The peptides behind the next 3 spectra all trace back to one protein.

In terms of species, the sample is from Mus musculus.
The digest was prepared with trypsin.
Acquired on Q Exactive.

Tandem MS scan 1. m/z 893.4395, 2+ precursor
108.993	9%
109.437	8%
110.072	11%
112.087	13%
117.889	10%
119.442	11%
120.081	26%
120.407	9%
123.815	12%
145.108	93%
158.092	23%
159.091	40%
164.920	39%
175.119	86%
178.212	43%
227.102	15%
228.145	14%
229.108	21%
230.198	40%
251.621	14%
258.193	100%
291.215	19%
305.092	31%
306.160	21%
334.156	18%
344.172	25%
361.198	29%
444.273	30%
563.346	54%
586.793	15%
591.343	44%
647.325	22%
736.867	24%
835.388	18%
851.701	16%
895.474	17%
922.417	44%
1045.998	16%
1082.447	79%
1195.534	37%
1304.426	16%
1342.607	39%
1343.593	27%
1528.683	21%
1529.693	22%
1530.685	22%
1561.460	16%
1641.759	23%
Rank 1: (itraq4)-LWFIC(cam)SGMGTQWR
Conf.: almost certain
Alternative assignments: none close
What each peak is:
112.09 Imm-R-NH3
120.08 Imm-F
145.11 tag ion
158.09 y1-NH3
159.09 Imm-W
175.12 y1
230.20 a1
258.19 b1
305.09 C(cam)SG internal
306.16 WF-CO internal
334.16 WF internal
344.17 y2-NH3
361.20 y2
444.27 b2
563.35 a3
591.34 b3
647.33 y5
835.39 y7
922.42 y8
1082.45 y9
1195.53 y10
1342.61 y11
1528.68 y12
1529.69 y12 13C
1530.69 y12 13C2

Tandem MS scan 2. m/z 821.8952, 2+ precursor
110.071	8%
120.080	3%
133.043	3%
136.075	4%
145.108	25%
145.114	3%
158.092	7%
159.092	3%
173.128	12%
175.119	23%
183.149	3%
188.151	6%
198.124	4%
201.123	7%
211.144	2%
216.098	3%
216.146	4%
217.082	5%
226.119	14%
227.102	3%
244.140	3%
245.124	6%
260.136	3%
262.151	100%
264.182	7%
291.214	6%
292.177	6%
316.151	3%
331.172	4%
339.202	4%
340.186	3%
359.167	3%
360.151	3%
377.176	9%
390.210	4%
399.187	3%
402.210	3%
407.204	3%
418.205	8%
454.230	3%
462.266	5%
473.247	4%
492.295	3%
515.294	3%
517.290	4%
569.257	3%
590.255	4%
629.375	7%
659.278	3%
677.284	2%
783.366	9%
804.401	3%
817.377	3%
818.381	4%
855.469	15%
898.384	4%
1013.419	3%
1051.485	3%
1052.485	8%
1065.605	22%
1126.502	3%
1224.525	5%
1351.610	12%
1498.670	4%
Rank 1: (itraq4)-FPQLDDTSFAN(deam)SR
Conf.: almost certain
Alternative assignments: none close
What each peak is:
120.08 Imm-F
145.11 tag ion
158.09 y1-NH3
175.12 y1
198.12 PQ-CO internal
217.08 DT internal
226.12 PQ internal
244.14 y2-H2O
245.12 y2-NH3
262.15 y2
264.18 a1
292.18 b1
339.20 PQL internal
359.17 y3-H2O
360.15 y3-NH3
377.18 y3
454.23 PQLD internal
517.29 b3
569.26 PQLDD internal
783.37 y7
898.38 y8
1013.42 y9
1126.50 y10
1351.61 y12

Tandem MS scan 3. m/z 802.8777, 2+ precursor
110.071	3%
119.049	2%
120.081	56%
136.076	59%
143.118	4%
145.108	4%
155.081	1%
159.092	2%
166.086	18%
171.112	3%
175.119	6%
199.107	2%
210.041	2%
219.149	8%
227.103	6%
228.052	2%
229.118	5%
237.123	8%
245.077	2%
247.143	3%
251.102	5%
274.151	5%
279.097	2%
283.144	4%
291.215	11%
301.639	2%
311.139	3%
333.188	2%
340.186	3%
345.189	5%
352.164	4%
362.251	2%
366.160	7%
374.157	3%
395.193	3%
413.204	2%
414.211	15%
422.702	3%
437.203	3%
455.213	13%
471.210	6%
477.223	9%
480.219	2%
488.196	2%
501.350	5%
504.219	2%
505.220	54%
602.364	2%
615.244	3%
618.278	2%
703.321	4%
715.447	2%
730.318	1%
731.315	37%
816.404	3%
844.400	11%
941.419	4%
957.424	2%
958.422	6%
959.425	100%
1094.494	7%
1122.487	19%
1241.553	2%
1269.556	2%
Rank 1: (itraq4)-EAC(cam)PELDYFVAF
Conf.: almost certain
Alternative assignments: none close
What each peak is:
120.08 Imm-F
136.08 Imm-Y
143.12 VA-CO internal
145.11 tag ion
166.09 y1
171.11 VA internal
199.11 PE-CO internal
219.15 FV-CO internal
227.10 PE internal
229.12 LD internal
237.12 y2
247.14 FV internal
251.10 DY-CO internal
274.15 b1
279.10 DY internal
283.14 YF-CO internal
311.14 YF internal
340.19 PEL internal
345.19 b2
455.21 PELD internal
477.22 a3
505.22 b3
618.28 PELDY internal
703.32 a5
731.32 b5
816.40 a6
844.40 b6
941.42 b7-H2O
959.43 b7
1094.49 a8
1122.49 b8
1241.55 a9
1269.56 b9

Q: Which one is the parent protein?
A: Fatty acid synthase (Fasn, P19096).